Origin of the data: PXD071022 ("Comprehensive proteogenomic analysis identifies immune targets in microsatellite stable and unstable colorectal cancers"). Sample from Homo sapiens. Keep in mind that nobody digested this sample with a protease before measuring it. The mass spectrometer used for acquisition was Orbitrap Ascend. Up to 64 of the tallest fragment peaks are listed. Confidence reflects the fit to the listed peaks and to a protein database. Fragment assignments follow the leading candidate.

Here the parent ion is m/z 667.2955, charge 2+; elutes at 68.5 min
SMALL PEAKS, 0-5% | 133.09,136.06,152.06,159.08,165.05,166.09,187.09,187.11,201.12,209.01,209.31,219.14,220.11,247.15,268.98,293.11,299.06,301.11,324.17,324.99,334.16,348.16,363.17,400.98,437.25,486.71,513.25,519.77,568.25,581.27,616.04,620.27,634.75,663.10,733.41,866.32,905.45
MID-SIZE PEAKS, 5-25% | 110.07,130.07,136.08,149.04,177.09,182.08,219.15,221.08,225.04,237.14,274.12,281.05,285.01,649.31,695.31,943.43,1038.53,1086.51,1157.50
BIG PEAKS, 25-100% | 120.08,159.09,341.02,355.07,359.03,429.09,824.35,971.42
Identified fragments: 110.07 (immonium H), 120.08 (immonium F), 159.08 (y(2)-H2O), 159.09 (immonium W), 177.09 (y(2)), 237.14 (b(2)), 301.11 (int. EGN), 324.17 (b(3)), 348.16 (b(7)²⁺), 363.17 (y(3)), 581.27 (b(6)), 695.31 (b(7)), 824.35 (b(8)), 943.43 (a(9)), 971.42 (b(9)), 1157.50 (b(10))
Candidate sequences:
1. VHSAEGNEFWSA	0.99
Monoisotopic mass: 1332.5735 Da | Precursor error: +2.2 ppm | Share of listed intensity explained: 33% | Backbone bonds with an ion: 7 of 11 | Source protein: Calpain-1 catalytic subunit (CAPN1, P07384) | Taxon: Homo sapiens | Measured neutral mass: 1332.576 Da